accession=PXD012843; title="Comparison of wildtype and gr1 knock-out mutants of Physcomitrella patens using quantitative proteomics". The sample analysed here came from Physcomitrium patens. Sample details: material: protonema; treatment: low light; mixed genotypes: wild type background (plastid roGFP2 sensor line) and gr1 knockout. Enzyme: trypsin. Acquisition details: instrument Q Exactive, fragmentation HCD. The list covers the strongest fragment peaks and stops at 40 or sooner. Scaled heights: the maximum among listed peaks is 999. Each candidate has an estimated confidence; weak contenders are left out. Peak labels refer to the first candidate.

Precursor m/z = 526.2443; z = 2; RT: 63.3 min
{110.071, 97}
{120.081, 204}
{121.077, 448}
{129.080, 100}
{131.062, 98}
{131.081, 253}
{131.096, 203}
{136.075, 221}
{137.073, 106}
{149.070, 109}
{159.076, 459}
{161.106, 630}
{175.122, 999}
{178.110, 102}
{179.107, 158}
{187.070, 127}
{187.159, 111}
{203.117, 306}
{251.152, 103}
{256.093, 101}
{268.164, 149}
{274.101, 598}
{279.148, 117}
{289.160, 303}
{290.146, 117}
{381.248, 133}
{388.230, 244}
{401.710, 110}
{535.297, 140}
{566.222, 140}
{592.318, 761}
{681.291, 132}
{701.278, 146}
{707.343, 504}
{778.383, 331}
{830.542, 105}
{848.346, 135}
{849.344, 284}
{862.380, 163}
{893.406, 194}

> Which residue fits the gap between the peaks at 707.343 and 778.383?
The distance between the peaks is 71.040, which fits the residue mass of alanine (A), 71.037.

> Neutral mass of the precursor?
Applying (m/z − 1.00728) × 2 yields 1050.474 Da.

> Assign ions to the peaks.
y1 175.122
y3 289.160
y4 388.230
y5 535.297
y6 592.318
y7 707.343
y8 778.383
y9 893.406
b2 159.076
b3 274.101
b3-H2O 256.093
a2 131.081
DA internal 187.070
F immonium 120.081

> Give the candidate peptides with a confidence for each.
TGDADGFVGGR (prob. 0.99)

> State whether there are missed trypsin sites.
No.

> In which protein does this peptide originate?
Hyaluronan/mRNA-binding protein domain-containing protein (LOC112284419, A0A2K1L732), residues 119 to 129.

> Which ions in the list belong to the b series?
b2 and b3.